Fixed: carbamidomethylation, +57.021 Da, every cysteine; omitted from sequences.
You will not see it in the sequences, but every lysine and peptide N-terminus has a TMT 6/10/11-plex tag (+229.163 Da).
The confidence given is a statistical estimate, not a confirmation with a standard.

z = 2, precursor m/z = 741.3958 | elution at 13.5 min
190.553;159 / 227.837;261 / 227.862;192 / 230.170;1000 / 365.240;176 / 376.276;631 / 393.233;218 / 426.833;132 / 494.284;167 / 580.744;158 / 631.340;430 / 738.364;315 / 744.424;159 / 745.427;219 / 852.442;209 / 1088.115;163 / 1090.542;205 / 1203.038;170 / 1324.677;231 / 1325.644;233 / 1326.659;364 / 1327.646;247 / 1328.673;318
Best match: YTHLSCDK
Assignment confidence: 98%
Other contenders: none found
Modifications: only the fixed ones
Formula: C59[13C]8H106N14[15N]2O19S
Calculated monoisotopic mass: 1480.7750 Da
Precursor error: +1.4 ppm
Protein: Complement factor I (CFI, P05156)
Position in protein: 38-45
Taxon: Homo sapiens
Interpreted peaks: 376.276 = y1 | 738.364 = y4 | 393.233 = b1 | 494.284 = b2 | 631.340 = b3 | 744.424 = b4 | 365.240 = a1 | 230.170 = tag ion

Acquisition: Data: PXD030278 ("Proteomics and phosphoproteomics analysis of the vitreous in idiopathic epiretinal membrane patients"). The sample was obtained from Homo sapiens. Sample conditions: material: vitreous humor. Digestion was done with trypsin. Mass spectrometer Orbitrap Exploris 480, fragmentation HCD.